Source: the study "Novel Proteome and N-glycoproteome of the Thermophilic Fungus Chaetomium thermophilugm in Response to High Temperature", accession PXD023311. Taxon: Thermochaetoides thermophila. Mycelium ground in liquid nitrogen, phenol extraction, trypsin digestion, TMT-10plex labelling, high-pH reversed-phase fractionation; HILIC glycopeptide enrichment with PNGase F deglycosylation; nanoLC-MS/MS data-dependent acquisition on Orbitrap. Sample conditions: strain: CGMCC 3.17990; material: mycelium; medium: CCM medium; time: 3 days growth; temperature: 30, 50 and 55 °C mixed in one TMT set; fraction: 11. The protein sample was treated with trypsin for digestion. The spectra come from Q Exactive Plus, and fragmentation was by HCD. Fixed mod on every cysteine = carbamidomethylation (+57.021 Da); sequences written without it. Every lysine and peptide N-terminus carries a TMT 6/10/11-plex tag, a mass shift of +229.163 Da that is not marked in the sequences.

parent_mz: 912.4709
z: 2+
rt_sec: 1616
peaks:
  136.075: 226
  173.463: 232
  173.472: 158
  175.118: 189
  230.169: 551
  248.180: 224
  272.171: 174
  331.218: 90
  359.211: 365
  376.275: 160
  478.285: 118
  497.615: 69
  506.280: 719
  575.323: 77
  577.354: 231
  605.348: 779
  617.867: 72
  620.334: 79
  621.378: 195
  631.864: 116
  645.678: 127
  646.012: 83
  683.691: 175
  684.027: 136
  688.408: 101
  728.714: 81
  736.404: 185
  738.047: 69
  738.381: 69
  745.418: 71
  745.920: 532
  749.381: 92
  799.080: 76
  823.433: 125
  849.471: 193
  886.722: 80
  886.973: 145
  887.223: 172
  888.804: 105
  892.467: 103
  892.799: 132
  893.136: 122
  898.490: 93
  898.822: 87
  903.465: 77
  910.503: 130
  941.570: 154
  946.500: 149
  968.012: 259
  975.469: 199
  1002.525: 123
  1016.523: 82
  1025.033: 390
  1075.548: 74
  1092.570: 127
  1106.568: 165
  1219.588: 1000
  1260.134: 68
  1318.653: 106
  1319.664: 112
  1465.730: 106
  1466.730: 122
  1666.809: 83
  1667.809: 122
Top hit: EFVPFPEEVSSTAR
ID confidence: 0.99
Other possibilities: n/a
Precursor mass error: -1.7 ppm
Share of listed intensity explained: 44%
Backbone bonds with an ion: 7 of 13
Taxon: Chaetomium thermophilum
Neutral mass: 1822.927 Da
Residues the ladder does not order: P4-F5, P6-E7, V9-A13
Fragment matches:
  175.118 y(1)
  620.334 y(6)
  749.381 y(7)
  975.469 y(9)
  1219.588 y(11)
  1318.653 y(12)
  1465.730 y(13)
  359.211 b(1)
  506.280 b(2)
  605.348 b(3)
  849.471 b(5)
  331.218 a(1)
  478.285 a(2)
  577.354 a(3)
  903.465 precursor-H2O²⁺
  230.169 whole tag
  1319.664 y(12)+i
  1466.730 y(13)+i